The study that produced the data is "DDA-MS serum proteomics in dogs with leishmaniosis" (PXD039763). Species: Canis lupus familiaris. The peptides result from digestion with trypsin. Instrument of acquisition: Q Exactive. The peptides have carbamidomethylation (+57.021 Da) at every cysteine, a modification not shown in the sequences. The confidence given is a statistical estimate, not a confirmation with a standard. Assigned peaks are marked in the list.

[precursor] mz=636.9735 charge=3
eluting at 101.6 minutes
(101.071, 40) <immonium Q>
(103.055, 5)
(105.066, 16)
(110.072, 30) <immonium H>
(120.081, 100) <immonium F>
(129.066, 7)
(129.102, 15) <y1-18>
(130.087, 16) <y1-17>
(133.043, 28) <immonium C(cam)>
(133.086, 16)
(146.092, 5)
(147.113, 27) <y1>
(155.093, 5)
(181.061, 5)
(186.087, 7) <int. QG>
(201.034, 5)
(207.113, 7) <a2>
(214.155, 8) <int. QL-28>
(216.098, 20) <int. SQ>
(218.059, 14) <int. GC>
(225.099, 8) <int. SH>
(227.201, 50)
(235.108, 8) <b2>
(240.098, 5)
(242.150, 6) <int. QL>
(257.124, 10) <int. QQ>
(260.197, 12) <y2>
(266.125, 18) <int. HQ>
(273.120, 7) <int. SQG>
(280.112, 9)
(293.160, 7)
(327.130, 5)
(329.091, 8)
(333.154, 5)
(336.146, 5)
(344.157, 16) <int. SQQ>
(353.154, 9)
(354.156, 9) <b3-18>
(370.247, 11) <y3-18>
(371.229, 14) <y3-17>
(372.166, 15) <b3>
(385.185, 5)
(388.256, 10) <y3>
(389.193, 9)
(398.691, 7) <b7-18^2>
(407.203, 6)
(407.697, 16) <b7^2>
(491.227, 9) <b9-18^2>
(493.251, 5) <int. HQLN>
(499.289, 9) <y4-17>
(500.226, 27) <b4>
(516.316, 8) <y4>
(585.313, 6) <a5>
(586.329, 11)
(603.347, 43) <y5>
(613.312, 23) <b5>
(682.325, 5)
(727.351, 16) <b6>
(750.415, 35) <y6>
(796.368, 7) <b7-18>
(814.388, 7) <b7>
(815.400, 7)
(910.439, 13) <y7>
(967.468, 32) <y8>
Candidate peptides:
* FSHQLNSQGCFSQQIK (prob. 0.99)
PTMs: only the fixed ones | Formula: C82H125N25O26S | Calculated monoisotopic mass: 1907.8948 Da | Intensity explained: 77% | Backbone bonds with an ion: 14 of 15 | Source protein: Alpha-2-macroglobulin (A2M, A0A8C0PDB0) | Position in protein: 290-305 | Taxon: Canis lupus